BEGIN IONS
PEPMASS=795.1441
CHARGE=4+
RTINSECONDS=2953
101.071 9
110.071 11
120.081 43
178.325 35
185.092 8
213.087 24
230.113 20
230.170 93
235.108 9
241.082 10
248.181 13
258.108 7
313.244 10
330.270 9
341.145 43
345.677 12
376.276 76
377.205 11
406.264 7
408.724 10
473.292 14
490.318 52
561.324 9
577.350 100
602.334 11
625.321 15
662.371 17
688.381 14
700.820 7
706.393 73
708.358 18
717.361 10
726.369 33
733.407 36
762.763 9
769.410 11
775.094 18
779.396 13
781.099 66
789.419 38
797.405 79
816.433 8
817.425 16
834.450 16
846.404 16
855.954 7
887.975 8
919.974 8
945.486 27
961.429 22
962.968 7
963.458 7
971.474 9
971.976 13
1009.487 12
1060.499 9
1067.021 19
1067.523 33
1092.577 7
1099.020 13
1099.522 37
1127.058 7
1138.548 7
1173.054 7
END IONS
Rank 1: (tmt)-M(ox)FTTAPDQVDK(tmt)EDEDFQESNK(tmt) [0.99]
Molecular formula: C128[13C]12H216N29[15N]3O49S
Monoisotopic mass: 3176.5428 Da
Precursor mass error: +1.4 ppm
Explained intensity: 68%
From protein: Ceruloplasmin (Cp, Q61147)
Residues: 594-614
Species: Mus musculus
Order not fixed by the main ion series: F2-T3, P6-D7, Q8-V9, D10-D15
Fragment annotation:
  101.071 imm Q
  120.081 imm F
  185.092 internal PD-CO
  213.087 internal PD
  230.113 internal QE-CO
  230.170 whole tag
  258.108 internal QE
  341.145 internal PDQ
  376.276 y1
  377.205 b1
  408.724 y5-H2O++
  473.292 y2-NH3
  490.318 y2
  561.324 b3-CH4SO
  577.350 y3
  602.334 internal DK(tmt)E
  625.321 b3
  662.371 b4-CH4SO
  688.381 y4-H2O
  706.393 y4
  708.358 b4-H2O
  717.361 internal DK(tmt)ED
  726.369 b4
  733.407 b5-CH4SO
  769.410 a5
  779.396 b5-H2O
  797.405 b5
  816.433 y5-H2O
  817.425 y5-NH3
  834.450 y5
  945.486 b7-CH4SO
  962.968 y12-NH3++
  971.474 y12++
  971.976 y12++ 13C
  1009.487 b7
  1099.020 b15++

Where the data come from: Taxonomy: Mus musculus. Experimental condition: strain: C57BL/6J; material: quadriceps muscle; extract: TiO2 phosphopeptide enrichment (acetyl-lysine flow-through); sex: male; mixed groups: young, aged, aged + Corylin, pooled reference. Proteins were subjected to digestion with trypsin. Instrument used: Orbitrap Fusion Lumos.